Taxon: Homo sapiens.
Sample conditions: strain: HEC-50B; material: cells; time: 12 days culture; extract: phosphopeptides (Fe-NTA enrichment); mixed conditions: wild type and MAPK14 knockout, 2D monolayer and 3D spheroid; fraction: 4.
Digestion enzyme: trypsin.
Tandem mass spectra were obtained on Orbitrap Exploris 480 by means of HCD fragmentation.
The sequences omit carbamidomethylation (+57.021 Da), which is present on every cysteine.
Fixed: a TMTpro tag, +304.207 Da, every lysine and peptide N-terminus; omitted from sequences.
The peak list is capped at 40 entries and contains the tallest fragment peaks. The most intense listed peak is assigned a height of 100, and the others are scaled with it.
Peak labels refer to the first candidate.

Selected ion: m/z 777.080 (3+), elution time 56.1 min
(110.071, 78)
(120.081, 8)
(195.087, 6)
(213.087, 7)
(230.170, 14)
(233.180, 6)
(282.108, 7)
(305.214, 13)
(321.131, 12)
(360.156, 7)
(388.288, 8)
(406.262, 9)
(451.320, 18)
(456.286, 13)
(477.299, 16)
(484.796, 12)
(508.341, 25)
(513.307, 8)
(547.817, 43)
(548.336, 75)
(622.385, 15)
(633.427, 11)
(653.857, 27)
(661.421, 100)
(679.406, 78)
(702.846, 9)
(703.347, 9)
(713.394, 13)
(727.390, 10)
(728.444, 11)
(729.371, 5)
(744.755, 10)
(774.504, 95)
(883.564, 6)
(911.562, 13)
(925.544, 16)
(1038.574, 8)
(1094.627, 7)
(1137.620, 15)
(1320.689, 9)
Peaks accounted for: 451.320 y1; 508.341 y2; 622.385 y3; 679.406 y4; 925.544 y6; 1137.620 y8; 406.262 b1; 477.299 b2; 548.336 b3; 661.421 b4; 774.504 b5; 911.562 b6; 456.286 b6^2; 484.796 b7^2; 513.307 b8^2; 702.846 b11^2; 1320.689 y11-98; 729.371 y12-98^2; 1094.627 b9-98; 547.817 b9-98^2; 653.857 b11-98^2; 727.390 b12-98^2; 633.427 a4; 883.564 a6; 195.087 HG internal; 213.087 PD internal; 360.156 PDF internal; 110.071 imm(H); 120.081 imm(F); 305.214 tag ion; 703.347 b11^2 13C
First choice: TAAILHGGS[Phospho]PDFVGNGK, high, 99%
Explained intensity: 90%
Backbone bonds with an ion: 14 of 16
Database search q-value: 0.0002
Source protein: eIF-2-alpha kinase GCN2 (EIF2AK4, Q9P2K8)
Species: Homo sapiens